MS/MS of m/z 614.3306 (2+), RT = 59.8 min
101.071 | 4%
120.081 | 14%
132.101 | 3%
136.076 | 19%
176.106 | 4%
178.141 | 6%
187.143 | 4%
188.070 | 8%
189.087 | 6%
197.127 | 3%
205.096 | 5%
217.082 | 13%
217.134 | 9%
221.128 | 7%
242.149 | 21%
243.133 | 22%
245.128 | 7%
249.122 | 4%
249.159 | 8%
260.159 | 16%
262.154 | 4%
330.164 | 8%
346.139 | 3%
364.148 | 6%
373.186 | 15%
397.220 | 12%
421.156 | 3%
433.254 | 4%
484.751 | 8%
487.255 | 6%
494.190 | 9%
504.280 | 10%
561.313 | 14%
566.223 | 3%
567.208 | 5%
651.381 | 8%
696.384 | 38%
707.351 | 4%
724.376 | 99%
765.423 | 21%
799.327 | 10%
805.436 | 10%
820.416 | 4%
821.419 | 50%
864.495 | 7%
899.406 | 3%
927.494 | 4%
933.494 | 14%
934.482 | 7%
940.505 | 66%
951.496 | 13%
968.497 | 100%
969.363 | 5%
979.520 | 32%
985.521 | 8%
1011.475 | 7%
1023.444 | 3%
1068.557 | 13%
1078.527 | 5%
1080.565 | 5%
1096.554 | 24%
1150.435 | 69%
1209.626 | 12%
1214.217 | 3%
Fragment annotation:
  132.101 y1 +L
  260.159 y2 +Q
  504.280 y4 +PF
  951.496 y7 +RQY
  433.254 b3 +YLR
  561.313 b4 +Q
  724.376 b5 +Y
  968.497 b7 +PF
  484.751 b7^2
  1096.554 b8 +Q
  242.149 y2-H2O
  243.133 y2-NH3
  487.255 y4-NH3
  934.482 y7-NH3
  707.351 b5-NH3
  249.159 a2
  696.384 a5
  940.505 a7
  1068.557 a8
  217.134 int(PF-CO)
  245.128 int(PF)
  373.186 int(PFQ)
  101.071 imm. Q
  120.081 imm. F
  136.076 imm. Y
Peptide call: YLRQYPFQL (prob. 0.99)
Molecular formula: C60H86N14O14
Theoretical neutral mass: 1226.6448 Da
Error: +1.5 ppm
Explained intensity: 58%
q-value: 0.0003
Species: Homo sapiens
Residues the ladder does not order: Y1-L2, P6-F7

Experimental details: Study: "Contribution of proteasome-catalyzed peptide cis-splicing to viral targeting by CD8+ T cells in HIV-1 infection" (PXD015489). Source organism: Homo sapiens. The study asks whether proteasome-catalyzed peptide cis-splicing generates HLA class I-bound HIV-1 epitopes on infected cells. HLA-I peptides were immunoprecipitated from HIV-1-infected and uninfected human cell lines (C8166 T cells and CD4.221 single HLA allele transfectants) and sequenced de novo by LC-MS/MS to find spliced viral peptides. The experiment did not involve protease digestion of the sample. Spectrometer: Orbitrap Fusion Lumos.